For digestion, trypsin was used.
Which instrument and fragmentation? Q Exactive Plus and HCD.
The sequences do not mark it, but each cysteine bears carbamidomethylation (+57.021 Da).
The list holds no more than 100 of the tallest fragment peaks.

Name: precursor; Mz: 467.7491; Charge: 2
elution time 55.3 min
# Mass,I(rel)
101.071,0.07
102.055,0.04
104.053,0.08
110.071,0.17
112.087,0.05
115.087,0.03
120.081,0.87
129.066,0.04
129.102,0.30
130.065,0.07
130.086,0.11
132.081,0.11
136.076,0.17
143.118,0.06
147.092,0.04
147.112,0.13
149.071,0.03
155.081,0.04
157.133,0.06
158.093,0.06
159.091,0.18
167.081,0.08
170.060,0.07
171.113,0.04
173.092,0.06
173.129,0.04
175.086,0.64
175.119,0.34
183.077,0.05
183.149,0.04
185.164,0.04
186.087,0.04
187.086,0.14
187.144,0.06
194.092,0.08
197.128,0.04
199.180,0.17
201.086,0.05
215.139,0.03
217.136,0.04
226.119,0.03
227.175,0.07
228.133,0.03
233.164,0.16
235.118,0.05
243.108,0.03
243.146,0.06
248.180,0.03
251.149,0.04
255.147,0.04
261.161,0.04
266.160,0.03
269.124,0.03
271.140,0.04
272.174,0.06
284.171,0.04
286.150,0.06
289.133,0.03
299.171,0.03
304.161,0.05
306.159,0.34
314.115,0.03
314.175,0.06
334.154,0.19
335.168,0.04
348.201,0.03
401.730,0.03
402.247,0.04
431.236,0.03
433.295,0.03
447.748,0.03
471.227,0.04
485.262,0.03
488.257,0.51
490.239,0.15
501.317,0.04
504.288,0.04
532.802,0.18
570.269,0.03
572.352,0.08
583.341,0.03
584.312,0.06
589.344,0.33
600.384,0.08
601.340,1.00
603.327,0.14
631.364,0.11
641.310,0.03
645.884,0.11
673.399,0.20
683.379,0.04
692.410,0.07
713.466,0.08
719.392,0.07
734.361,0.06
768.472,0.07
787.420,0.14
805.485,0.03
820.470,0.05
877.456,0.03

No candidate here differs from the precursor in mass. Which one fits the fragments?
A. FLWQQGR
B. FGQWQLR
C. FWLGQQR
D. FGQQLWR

Choice C (FWLGQQR).

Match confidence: 0.99
Matched peaks:
101.071,immonium Q
112.087,immonium R-NH3
120.081,immonium F
158.093,y1-NH3
159.091,immonium W
175.119,y1
286.150,y2-NH3
299.171,LGQ internal
306.159,a2
334.154,b2
431.236,y3
471.227,y4-NH3
488.257,y4
584.312,y5-NH3
601.340,y5
787.420,y6
Likely interfering peptide: IFTAVLNR, charge 2, m/z 467.28; its peaks: b2 261.161, y3 402.247, y4 501.317, y5 572.352, y6 673.399, y7 820.470